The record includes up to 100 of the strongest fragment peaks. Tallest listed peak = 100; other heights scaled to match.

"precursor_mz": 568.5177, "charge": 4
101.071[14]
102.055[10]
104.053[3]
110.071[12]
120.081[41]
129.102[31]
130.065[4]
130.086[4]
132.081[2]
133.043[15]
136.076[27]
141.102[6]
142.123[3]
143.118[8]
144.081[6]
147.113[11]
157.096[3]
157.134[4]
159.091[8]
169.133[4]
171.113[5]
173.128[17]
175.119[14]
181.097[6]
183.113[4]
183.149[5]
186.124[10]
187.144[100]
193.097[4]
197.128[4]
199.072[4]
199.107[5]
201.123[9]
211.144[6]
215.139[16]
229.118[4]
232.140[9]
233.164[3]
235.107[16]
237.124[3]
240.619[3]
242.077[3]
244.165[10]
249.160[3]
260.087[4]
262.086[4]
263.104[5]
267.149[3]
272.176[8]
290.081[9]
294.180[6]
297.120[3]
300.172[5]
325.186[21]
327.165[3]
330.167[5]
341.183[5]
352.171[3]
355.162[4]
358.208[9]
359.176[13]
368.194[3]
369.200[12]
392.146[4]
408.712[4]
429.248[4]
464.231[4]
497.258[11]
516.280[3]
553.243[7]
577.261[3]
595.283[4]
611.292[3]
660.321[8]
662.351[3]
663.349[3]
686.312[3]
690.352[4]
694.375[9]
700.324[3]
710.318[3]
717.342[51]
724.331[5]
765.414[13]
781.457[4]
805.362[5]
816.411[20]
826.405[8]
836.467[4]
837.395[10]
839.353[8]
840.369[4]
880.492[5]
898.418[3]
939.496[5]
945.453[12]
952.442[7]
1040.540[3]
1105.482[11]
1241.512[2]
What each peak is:
175.119	y1
232.140	y2
369.200	y3
497.258	y4
660.321	y5
717.342	y6
359.176	y6^2
816.411	y7
408.712	y7^2
945.453	y8
1105.482	y9
553.243	y9^2
805.362	y13^2
686.312	y17^3
215.139	b2
330.167	b3
662.351	b6
352.171	y3-NH3
240.619	y4-NH3^2
197.128	b2-H2O
187.144	a2
129.102	int VG-CO
157.096	int VG
186.124	int GK
201.123	int LD-CO
229.118	int LD
235.107	int DF-CO
262.086	int C[Carbamidomethyl]E-CO
263.104	int DF
290.081	int C[Carbamidomethyl]E
392.146	int FDE
101.071	imm. Q
102.055	imm. E
110.071	imm. H
120.081	imm. F
133.043	imm. C(cam)
136.076	imm. Y
Call: TLDFGKFDEIC[Carbamidomethyl]EVGYQHGR [firm]
Modified residues: carbamidomethylation on C11 | Formula: C100H147N27O32S | Share of listed intensity explained: 61% | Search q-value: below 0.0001 | Protein match: Patatin-like phospholipase domain-containing protein 7 (Pnpla7, A2AJ88) | Organism: Mus musculus

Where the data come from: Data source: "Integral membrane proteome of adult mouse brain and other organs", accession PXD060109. The biological material was derived from Mus musculus. Conditions of this sample: genotype: wild type; material: kidney; extract: integral membrane fraction (carbonate-extracted); time: adult. Digested with trypsin.